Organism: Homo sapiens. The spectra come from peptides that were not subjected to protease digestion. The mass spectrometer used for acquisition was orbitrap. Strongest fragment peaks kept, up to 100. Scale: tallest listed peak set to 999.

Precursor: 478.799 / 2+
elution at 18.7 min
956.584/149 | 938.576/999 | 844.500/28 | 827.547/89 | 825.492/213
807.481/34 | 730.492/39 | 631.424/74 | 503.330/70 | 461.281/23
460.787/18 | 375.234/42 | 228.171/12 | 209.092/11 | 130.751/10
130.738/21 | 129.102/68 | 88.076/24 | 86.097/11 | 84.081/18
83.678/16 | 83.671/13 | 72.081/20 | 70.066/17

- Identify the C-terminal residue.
  Leucine or isoleucine [L/I].

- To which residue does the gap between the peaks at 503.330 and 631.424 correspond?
  Taking the difference yields 128.094, in agreement with lysine (K), residue mass 128.095.

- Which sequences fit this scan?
  1. EPVKKSRL	almost certain, 99%

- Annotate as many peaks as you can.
  825.492 = b7 | 956.584 = parent | 827.547 = y7 | 631.424 = y5 | 503.330 = y4 | 375.234 = y3 | 730.492 = y6 | 807.481 = b7-H2O | 72.081 = immonium V | 84.081 = immonium K-NH3 | 70.066 = immonium P | 209.092 = b2-H2O | 86.097 = immonium L/I